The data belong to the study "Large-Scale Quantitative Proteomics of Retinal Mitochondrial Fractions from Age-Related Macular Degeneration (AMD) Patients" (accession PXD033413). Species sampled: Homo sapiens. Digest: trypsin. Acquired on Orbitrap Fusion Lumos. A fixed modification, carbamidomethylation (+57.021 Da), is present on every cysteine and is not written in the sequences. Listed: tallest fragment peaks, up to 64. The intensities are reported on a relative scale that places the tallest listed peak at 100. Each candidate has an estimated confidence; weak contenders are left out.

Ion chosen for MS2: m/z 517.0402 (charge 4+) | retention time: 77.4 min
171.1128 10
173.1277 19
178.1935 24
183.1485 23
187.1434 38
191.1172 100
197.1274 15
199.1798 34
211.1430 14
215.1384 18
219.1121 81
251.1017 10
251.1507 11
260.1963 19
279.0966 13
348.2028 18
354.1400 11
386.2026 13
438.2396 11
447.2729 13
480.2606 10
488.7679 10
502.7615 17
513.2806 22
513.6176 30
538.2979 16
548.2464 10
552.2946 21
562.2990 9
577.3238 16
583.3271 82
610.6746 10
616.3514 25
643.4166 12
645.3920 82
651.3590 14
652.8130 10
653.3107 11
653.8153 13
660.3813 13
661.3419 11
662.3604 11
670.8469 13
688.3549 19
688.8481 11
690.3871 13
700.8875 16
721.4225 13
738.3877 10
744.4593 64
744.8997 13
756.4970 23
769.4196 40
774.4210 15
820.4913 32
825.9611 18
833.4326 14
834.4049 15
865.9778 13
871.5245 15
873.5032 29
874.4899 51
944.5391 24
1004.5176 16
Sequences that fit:
1. FAVPLHVDKNAEVGTNLIK (confident, 99%)
Matched intensity: 63%; Bond coverage: 12 of 18; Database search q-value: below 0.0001; Source protein: Beta,beta-carotene 15,15'-dioxygenase (BCO1, Q9HAY6); Protein positions: 359-377; Taxon: Homo sapiens; Neutral mass: 2064.132 Da; Residues whose order the peaks leave open: F1-A2, D8-N10, G14-N16, I18-K19
Fragment assignments: 171.1128 [AV internal]; 183.1485 [PL-CO internal]; 187.1434 [y3 2+]; 191.1172 [a2]; 197.1274 [VP internal]; 211.1430 [PL internal]; 219.1121 [b2]; 251.1507 [LH internal]; 260.1963 [y2]; 348.2028 [PLH internal]; 386.2026 [GTNL internal]; 447.2729 [VPLH internal]; 513.2806 [y14 3+]; 513.6176 [y14 3+ 13C]; 562.2990 [PLHVD internal]; 583.3271 [y16 3+]; 616.3514 [y17 3+]; 645.3920 [y6]; 651.3590 [y12 2+]; 661.3419 [b12 2+]; 690.3871 [PLHVDK internal]; 700.8875 [y13 2+]; 744.4593 [y7]; 769.4196 [y14 2+]; 825.9611 [y15 2+]; 865.9778 [y16-NH3 2+]; 873.5032 [y8]; 874.4899 [y16 2+]; 944.5391 [y9]